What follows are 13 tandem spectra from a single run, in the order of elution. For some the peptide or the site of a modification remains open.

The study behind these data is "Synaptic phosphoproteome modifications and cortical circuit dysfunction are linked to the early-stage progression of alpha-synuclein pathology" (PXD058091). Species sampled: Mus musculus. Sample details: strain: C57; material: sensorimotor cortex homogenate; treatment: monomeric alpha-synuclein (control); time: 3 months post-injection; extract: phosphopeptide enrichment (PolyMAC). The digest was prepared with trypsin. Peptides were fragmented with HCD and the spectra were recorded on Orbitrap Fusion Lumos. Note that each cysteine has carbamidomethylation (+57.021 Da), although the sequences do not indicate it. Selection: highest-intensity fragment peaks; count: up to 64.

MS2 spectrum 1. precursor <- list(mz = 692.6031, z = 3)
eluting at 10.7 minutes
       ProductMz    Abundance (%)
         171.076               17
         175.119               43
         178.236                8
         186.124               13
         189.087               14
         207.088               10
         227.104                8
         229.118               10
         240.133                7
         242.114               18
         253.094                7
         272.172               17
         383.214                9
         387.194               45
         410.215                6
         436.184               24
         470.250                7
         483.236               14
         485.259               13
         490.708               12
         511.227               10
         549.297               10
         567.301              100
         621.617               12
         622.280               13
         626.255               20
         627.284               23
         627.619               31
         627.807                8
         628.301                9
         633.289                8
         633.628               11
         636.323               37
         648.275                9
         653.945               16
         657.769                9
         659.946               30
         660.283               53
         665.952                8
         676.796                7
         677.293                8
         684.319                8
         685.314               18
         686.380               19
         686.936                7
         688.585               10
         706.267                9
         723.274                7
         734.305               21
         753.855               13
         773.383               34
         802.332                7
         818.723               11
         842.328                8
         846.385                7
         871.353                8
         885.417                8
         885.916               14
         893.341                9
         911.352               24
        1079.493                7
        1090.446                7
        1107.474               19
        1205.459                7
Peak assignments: y1 175.119; y3 383.214; y4 470.250; y5 567.301; y6 734.305; y7 871.353; y7^2 436.184; b2 189.087; b5 511.227; b6 626.255; b8 842.328; b11 1205.459; y5-H2O 549.297; y6-H3PO4 636.323; y7-H3PO4 773.383; y7-H3PO4^2 387.194; y9-H3PO4^2 485.259; y12-H3PO4^2 676.796; b2-H2O 171.076; b3-H2O 242.114; b9-H3PO4 911.352; b11-H3PO4 1107.474; b13-H3PO4^2 706.267; precursor-H3PO4^3 659.946; precursor-NH3^3 686.936; int(HD) 253.094; precursor-H3PO4^3 13C 660.283; y12-H3PO4^2 13C 677.293
Likeliest peptide: STANHDSES(ph)PVHS(ph)PSAHR 98%
Precursor error: -1.0 ppm
Organism: Mus musculus
Neutral mass: 2074.787 Da
Order not shown by the fragments: S1-T2, A3-H5, S7-E8, S9-V11, A16-H17

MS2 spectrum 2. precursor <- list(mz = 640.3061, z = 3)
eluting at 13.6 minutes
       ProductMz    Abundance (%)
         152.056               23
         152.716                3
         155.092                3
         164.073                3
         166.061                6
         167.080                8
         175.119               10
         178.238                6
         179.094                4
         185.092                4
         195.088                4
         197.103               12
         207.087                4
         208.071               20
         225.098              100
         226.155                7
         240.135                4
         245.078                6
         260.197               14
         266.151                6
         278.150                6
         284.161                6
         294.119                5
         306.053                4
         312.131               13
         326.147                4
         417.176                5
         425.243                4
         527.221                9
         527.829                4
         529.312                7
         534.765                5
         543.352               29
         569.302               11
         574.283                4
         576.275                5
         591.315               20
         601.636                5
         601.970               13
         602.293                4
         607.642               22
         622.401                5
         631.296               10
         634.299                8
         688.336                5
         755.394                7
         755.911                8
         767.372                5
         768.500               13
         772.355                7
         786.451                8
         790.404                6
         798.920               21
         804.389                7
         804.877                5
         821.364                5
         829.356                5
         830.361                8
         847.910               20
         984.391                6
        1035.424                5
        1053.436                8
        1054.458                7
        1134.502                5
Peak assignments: y2 260.197; y5 543.352; y7 768.500; y14^2 804.389; y15^2 847.910; b2 225.098; b3 312.131; b5 527.221; b15^2 830.361; y12-NH3^2 688.336; y15-H3PO4^2 798.920; b2-H2O 207.087; b3-H2O 294.119; b10-H3PO4 1053.436; b15-H2O^2 821.364; a2 197.103; precursor-H3PO4^3 607.642; precursor-H2O^3 634.299; int(PS-H2O) 167.080; int(PS) 185.092; int(PK) 226.155; int(PSV-H2O) 266.151; int(PSV) 284.161; int(SSQN) 417.176
Likeliest peptide: SHSSQNSQQS(ph)PKPSVIK 85%; alternatively SHSSQNS(ph)QQSPKPSVIK 5%
Precursor error: +1.0 ppm
Organism: Mus musculus
Neutral mass: 1917.896 Da
Order not shown by the fragments: S1-H2, S4-Q5, N6-S10, P11-K12, P13-V15, I16-K17

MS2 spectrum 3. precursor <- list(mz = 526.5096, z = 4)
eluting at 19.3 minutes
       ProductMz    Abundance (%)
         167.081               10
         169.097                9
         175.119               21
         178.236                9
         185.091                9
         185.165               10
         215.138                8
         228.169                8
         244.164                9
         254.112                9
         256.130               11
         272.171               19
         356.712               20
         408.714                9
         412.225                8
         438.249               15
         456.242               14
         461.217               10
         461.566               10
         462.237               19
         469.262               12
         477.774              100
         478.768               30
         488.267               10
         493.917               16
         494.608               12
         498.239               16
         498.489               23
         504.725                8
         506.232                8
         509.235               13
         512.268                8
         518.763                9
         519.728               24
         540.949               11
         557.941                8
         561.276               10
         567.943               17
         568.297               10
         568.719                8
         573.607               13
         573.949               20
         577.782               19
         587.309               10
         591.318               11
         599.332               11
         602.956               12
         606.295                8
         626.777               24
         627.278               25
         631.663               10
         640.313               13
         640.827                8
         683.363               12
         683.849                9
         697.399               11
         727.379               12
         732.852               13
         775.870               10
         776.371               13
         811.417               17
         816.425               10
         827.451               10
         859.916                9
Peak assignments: y1 175.119; y4 462.237; y7 816.425; y7^2 408.714; y11^2 640.313; y14^2 775.870; y16^2 859.916; y16^3 573.607; y19^4 498.239; y11-H3PO4^2 591.318; y13-H3PO4^2 683.363; y19^4 13C 498.489; y14^2 13C 776.371
Likeliest peptide: LPSSPASPSPKGT(ph)PEKASER 80%; alternatively LPSSPASPS(ph)PKGTPEKASER 10%
Organism: Mus musculus
Neutral mass: 2102.009 Da

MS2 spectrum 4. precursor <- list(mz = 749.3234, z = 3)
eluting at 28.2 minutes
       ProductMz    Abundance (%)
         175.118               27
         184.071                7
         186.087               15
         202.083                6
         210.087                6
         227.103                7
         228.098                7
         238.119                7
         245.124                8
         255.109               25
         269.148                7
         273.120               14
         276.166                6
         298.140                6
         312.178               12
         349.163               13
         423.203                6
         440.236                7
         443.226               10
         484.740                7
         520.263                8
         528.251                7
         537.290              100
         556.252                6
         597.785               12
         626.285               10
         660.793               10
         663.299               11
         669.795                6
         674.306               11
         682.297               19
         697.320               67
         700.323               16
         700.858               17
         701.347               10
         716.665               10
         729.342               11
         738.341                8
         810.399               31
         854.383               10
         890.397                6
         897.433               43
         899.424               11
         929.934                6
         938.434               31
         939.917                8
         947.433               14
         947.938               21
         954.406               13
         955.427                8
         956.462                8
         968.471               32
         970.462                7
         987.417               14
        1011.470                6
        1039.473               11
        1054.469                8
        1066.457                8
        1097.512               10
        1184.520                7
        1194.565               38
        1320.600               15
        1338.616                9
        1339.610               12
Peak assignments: y1 175.118; y2 312.178; y3 440.236; y4 537.290; y4^2 269.148; y5 697.320; y5^2 349.163; y6 810.399; y7 897.433; y8 968.471; y8^2 484.740; y9 1097.512; y10 1194.565; y10^2 597.785; y12 1338.616; y13^2 738.341; y17^2 987.417; b3 186.087; b4 273.120; y4-NH3 520.263; y12-H2O 1320.600; y13-H2O^2 729.342; y15-H3PO4^2 854.383; y17-H3PO4^2 938.434; b4-H2O 255.109; b11-H3PO4 954.406; a4 245.124; precursor-H3PO4^3 716.665; int(GGS-H2O) 184.071; int(GGS) 202.083; int(PE) 227.103; int(PEA) 298.140; y12 13C 1339.610
Likeliest peptide: AGGSPAS(ph)YHGSPEASLCPQHR 60%; alternatively AGGSPASYHGS(ph)PEASLCPQHR 40%
Organism: Mus musculus
Neutral mass: 2244.948 Da

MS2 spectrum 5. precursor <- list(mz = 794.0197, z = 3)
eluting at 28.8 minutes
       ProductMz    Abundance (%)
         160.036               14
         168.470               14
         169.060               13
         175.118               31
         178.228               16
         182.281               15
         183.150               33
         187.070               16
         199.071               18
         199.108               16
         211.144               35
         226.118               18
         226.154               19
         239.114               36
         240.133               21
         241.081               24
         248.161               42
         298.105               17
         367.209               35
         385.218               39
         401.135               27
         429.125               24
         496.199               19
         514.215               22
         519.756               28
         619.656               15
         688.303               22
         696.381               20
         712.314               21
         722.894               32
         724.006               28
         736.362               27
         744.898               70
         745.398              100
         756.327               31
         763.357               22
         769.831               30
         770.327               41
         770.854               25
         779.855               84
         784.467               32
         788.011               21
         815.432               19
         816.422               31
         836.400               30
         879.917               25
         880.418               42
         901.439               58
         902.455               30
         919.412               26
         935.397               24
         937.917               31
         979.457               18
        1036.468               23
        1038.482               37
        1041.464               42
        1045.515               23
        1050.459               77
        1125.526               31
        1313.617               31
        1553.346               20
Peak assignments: y2 248.161; y3 385.218; y8 901.439; y9 1038.482; y9^2 519.756; y10 1125.526; y12 1313.617; y15^2 779.855; y16^2 836.400; y17^2 879.917; b2 211.144; y3-H2O 367.209; y15-H2O^2 770.854; y20-H3PO4^2 1036.468; a2 183.150; precursor-H2O^3 788.011; y17^2 13C 880.418
Likeliest peptide: LPS(ph)EDSLSSASTSHSENSVHTK 85%
Precursor error: +6.1 ppm
Organism: Mus musculus
Neutral mass: 2379.037 Da
Order not shown by the fragments: L1-P2, S3-D5, S8-A10, S11-T12, S15-V19, T21-K22

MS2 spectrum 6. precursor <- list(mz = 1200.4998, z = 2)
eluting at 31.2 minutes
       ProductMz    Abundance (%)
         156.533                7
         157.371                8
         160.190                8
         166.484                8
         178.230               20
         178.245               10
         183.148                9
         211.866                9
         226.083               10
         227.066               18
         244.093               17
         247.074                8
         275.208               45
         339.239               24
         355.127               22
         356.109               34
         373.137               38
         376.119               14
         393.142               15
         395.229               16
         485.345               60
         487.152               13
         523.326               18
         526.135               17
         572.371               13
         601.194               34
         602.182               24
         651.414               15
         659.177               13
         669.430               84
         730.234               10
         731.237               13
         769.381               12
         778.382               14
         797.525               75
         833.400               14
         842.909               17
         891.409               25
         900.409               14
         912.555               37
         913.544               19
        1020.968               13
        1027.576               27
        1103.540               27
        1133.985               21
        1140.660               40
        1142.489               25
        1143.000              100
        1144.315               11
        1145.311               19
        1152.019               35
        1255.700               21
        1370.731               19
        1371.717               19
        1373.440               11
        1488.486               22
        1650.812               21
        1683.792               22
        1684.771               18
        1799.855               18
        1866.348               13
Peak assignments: y2 275.208; y4 485.345; y5 572.371; y6 669.430; y7 797.525; y8 912.555; y9 1027.576; y10 1140.660; y11 1255.700; y12 1370.731; y15^2 891.409; b2 244.093; b3 373.137; b9 1145.311; y6-H2O 651.414; y15-H3PO4 1683.792; b2-H2O 226.083; b2-NH3 227.066; b3-H2O 355.127; b3-NH3 356.109; b4-NH3 487.152; b5-H2O 601.194; b5-NH3 602.182; b6-H2O 730.234; int(MD) 247.074; int(PIK) 339.239; int(DEM) 376.119; int(PSPI) 395.229; int(PSPIK) 523.326
Likeliest peptide: QDEMDES(ph)DDDLDDKPSPIKK 99%
Precursor error: +5.3 ppm
Organism: Mus musculus
Neutral mass: 2398.985 Da
Order not shown by the fragments: Q1-D2, M4-D5, E6-D8, P17-I18

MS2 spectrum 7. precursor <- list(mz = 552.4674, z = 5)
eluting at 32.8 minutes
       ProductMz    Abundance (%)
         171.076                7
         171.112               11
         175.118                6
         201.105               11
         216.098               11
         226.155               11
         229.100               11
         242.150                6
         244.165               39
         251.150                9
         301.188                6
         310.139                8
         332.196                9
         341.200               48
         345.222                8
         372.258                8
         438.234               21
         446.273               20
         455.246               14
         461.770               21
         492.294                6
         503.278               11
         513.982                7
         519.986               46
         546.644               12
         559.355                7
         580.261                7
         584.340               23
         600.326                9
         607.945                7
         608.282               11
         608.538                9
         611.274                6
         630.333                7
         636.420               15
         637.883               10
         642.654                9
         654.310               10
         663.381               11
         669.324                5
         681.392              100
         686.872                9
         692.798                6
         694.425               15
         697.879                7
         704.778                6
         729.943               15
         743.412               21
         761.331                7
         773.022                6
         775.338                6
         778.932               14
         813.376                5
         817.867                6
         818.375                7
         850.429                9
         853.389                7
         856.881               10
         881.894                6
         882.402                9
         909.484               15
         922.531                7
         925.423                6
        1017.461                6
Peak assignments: y2 244.165; y3 372.258; y5 584.340; y6 681.392; y6^2 341.200; y8 909.484; y8^2 455.246; y15^2 850.429; y17^3 642.654; y20^3 773.022; b3 216.098; b16^2 856.881; b17^2 925.423; y2-H2O 226.155; y6-H2O 663.381; y6-H2O^2 332.196; int(GAI) 242.150; int(PPD) 310.139; int(PPDK) 438.234
Likeliest peptide: SGAILHSS(ph)PESTSHQLHPMPPDKPK 70%; alternatively SGAILHS(ph)SPESTSHQLHPMPPDKPK 15%
Organism: Mus musculus
Neutral mass: 2757.301 Da

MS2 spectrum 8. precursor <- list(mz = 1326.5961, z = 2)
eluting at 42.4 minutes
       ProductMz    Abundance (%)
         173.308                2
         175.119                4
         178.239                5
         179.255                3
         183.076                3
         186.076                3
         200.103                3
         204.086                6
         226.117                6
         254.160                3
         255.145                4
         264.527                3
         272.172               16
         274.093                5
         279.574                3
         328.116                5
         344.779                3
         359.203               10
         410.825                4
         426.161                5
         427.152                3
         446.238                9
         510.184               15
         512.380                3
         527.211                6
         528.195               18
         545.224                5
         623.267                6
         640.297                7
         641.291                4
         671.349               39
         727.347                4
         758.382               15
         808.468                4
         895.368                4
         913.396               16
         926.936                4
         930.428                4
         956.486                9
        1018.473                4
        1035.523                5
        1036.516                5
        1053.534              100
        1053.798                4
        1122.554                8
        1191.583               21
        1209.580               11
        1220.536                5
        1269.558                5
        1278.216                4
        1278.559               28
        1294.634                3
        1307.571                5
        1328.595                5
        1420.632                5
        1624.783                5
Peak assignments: y1 175.119; y2 272.172; y3 359.203; y4 446.238; y6 671.349; y7 758.382; y9 956.486; y10 1053.534; y11 1220.536; y12 1307.571; y13 1420.632; b2 200.103; b5 545.224; b9 930.428; y2-H2O 254.160; y2-NH3 255.145; y10-H2O 1035.523; y10-NH3 1036.516; y11-H3PO4 1122.554; y12-H3PO4 1209.580; y16-H3PO4 1624.783; b2-NH3 183.076; b4-H2O 426.161; b4-NH3 427.152; b5-H2O 527.211; b5-NH3 528.195; b6-H2O 640.297; b9-NH3 913.396; b13-NH3 1328.595; int(PQ) 226.117
Likeliest peptide: QAEDTISNASSQLSS(ph)PPTSPQSSPR 99%
Precursor error: +2.4 ppm
Organism: Mus musculus
Neutral mass: 2651.178 Da
Order not shown by the fragments: Q1-A2, E3-T5, I6-A9, S10-Q12, P17-T18, P20-Q21

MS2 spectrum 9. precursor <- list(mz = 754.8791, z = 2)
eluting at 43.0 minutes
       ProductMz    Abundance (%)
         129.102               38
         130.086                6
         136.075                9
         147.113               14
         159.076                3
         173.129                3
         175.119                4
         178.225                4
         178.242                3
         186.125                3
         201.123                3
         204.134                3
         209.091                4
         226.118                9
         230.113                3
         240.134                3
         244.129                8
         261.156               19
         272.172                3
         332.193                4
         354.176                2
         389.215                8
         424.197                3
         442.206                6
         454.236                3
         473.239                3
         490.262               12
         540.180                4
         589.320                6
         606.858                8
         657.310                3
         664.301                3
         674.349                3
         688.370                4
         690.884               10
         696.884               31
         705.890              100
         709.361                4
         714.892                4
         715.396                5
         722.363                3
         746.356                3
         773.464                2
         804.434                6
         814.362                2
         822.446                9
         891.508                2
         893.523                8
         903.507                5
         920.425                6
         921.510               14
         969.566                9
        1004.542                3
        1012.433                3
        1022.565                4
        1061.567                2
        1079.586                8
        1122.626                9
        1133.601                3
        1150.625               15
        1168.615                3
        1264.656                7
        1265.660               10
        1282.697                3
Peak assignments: y1 147.113; y2 261.156; y3 332.193; y4 389.215; y5 490.262; y10 969.566; y12^2 606.858; b4 540.180; b8 920.425; y1-H2O 129.102; y1-NH3 130.086; y2-NH3 244.129; y5-NH3 473.239; b4-H3PO4 442.206; b7-H3PO4 709.361; b8-H3PO4 822.446; b9-H3PO4 921.510; b10-H3PO4 1022.565; b11-H3PO4 1079.586; b12-H3PO4 1150.625; b13-H3PO4 1264.656; precursor-H3PO4^2 705.890; precursor-NH3^2 746.356; int(TG) 159.076; int(VT-CO) 173.129; int(VT) 201.123; int(TGA) 230.113; b13-H3PO4 13C 1265.660
Likeliest peptide: (ac)-SS(ph)SRPVALVTGANK 65%; alternatively (ac)-S(ph)SSRPVALVTGANK 30%; alternatively (ac)-SSS(ph)RPVALVTGANK 5%
Organism: Mus musculus
Neutral mass: 1507.744 Da

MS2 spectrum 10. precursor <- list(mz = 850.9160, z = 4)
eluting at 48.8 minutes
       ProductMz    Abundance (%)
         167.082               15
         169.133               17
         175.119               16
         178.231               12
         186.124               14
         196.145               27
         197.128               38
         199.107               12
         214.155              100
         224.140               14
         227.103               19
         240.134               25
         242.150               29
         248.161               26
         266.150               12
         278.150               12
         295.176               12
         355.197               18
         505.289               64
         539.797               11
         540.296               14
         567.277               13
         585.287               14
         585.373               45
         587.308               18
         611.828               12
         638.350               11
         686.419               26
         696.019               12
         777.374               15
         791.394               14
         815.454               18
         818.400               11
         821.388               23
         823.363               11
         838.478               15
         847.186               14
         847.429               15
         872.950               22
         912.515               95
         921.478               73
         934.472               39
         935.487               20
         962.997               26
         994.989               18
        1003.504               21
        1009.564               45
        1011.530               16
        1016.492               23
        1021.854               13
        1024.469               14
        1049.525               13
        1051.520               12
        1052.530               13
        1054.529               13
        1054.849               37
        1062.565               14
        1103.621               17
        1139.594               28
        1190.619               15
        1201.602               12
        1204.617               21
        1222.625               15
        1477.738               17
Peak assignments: y1 175.119; y5 585.373; y6 686.419; y7 815.454; y8 912.515; y9 1009.564; y9^2 505.289; b2 197.128; b9 1016.492; b11 1201.602; y3-H2O^2 186.124; y10-H3PO4^2 539.797; y21-H3PO4^2 1051.520; b3-H3PO4 266.150; b11-H3PO4 1103.621; a2 169.133; int(AIG) 242.150; int(PPPSST) 567.277; y10-H3PO4^2 13C 540.296
Likeliest peptide: VPS(ph)PKQDAIGKPPPSSTSAGNQS(ph)PPETPVLTR 75%
Neutral mass: 3399.635 Da

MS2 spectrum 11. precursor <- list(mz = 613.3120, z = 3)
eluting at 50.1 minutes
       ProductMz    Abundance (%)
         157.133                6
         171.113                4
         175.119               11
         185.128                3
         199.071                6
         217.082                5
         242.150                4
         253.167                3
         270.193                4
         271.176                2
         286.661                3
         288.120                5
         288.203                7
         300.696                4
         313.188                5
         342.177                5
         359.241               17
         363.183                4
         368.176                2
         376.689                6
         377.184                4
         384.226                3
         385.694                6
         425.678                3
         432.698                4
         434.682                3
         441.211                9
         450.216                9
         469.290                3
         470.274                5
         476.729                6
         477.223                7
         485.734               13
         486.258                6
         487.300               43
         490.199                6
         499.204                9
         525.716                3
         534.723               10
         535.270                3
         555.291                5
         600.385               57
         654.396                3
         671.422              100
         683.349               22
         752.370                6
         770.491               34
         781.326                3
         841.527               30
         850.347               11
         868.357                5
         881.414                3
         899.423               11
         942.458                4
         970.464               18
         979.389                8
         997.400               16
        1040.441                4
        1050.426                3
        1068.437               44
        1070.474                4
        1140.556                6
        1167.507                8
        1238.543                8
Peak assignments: y1 175.119; y2 288.203; y3 359.241; y4 487.300; y5 600.385; y5^2 300.696; y6 671.422; y7 770.491; y8 841.527; b2 270.193; b6 781.326; b7 868.357; b7^2 434.682; b8 997.400; b8^2 499.204; b9 1068.437; b9^2 534.723; b10 1167.507; b11 1238.543; y2-NH3 271.176; y4-H2O 469.290; y4-NH3 470.274; y6-NH3 654.396; b2-NH3 253.167; b5-H3PO4 555.291; b6-H3PO4 683.349; b6-H3PO4^2 342.177; b7-H2O 850.347; b7-H3PO4^2 385.694; b7-H2O^2 425.678; b8-H3PO4 899.423; b8-H2O 979.389; b8-H3PO4^2 450.216; b8-H2O^2 490.199; b9-H3PO4 970.464; b9-H2O 1050.426; b9-H3PO4^2 485.734; b9-H2O^2 525.716; b10-H3PO4^2 535.270; a9 1040.441; int(AI-CO) 157.133; int(AV) 171.113; int(AI) 185.128; int(TD-H2O) 199.071; int(TD) 217.082; int(IQ) 242.150; int(SEA) 288.120; int(AIQ) 313.188; int(AIQA) 384.226
Likeliest peptide: LRTDS(ph)QSEAVAIQAIR 60%; alternatively LRT(ph)DSQSEAVAIQAIR 40%
Organism: Mus musculus
Neutral mass: 1836.914 Da

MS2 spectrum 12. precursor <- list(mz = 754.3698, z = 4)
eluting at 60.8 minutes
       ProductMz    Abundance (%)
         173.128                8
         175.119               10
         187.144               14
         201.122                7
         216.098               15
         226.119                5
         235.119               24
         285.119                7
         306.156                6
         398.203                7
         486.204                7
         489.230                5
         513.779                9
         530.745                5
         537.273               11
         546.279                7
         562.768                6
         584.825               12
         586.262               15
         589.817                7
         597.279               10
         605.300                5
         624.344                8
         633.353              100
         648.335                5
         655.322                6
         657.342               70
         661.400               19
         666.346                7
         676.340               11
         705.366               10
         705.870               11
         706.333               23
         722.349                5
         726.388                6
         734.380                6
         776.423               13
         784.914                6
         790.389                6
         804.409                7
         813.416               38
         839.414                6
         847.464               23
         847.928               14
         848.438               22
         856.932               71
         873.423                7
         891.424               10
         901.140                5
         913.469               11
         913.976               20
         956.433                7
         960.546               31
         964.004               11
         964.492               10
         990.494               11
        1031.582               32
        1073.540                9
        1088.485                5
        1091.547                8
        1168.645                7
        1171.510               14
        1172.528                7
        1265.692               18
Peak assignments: y1 175.119; y6 661.400; y7 776.423; y8 847.464; y9 960.546; y10 1031.582; y11 1168.645; y11^2 584.825; y12 1265.692; y12^2 633.353; y14^2 734.380; y16^2 813.416; y17^2 856.932; y18^2 913.469; y19^2 964.004; b2 216.098; b10 1088.485; y12-H2O^2 624.344; y16-H2O^2 804.409; y17-H2O^2 847.928; b3-H3PO4 285.119; b4-H3PO4 398.203; b8-H3PO4 790.389; b9-H3PO4 891.424; b9-H2O^2 486.204; b10-H3PO4 990.494; b11-H3PO4 1091.547; b11-H2O 1171.510; b11-H3PO4^2 546.279; b11-H2O^2 586.262; int(TV-CO) 173.128; int(TV) 201.122; int(PH) 235.119; int(PHA) 306.156; int(PHALAD) 605.300; y18^2 13C 913.976
Likeliest peptide: SQS(ph)LPHSATVTLSGTSDPHALADSALSKR 70%; alternatively SQSLPHS(ph)ATVTLSGTSDPHALADSALSKR 20%
Organism: Mus musculus
Neutral mass: 3013.450 Da

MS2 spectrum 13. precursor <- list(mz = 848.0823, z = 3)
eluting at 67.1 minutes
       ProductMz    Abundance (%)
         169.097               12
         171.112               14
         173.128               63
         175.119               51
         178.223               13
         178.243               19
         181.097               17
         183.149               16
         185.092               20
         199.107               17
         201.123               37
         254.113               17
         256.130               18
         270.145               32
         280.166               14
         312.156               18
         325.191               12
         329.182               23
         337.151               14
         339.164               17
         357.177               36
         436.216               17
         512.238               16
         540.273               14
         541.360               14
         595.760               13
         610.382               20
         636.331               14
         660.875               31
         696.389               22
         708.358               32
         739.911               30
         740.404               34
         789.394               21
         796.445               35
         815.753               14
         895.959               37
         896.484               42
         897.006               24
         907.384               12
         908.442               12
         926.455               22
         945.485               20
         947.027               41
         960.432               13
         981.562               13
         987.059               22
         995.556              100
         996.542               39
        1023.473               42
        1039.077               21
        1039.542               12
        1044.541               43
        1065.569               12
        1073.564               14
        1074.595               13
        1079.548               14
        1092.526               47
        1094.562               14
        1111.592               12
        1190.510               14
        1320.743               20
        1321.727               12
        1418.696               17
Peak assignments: y1 175.119; y4 541.360; y5 708.358; y9 1079.548; y9^2 540.273; y12 1418.696; y16^2 895.959; y17^2 945.485; y19^2 1044.541; b2 201.123; y5-H3PO4 610.382; y9-H3PO4 981.562; y12-H3PO4 1320.743; y12-H3PO4^2 660.875; y13-H3PO4^2 696.389; y14-H3PO4^2 739.911; y15-H3PO4^2 796.445; y18-H3PO4^2 947.027; y19-H3PO4^2 995.556; y20-H3PO4^2 1039.077; b3-H3PO4 270.145; b4-H3PO4 357.177; a2 173.128; int(AP) 169.097; int(PT-CO) 171.112; int(PT-H2O) 181.097; int(SP) 185.092; int(PT) 199.107; int(SAP) 256.130
Likeliest peptide: SLS(ph)SPTVTLSAPLEGAKDS(ph)PIRR 70%; alternatively SLSS(ph)PTVTLSAPLEGAKDS(ph)PIRR 20%; alternatively S(ph)LSSPTVTLSAPLEGAKDS(ph)PIRR 5%
Organism: Mus musculus
Neutral mass: 2541.225 Da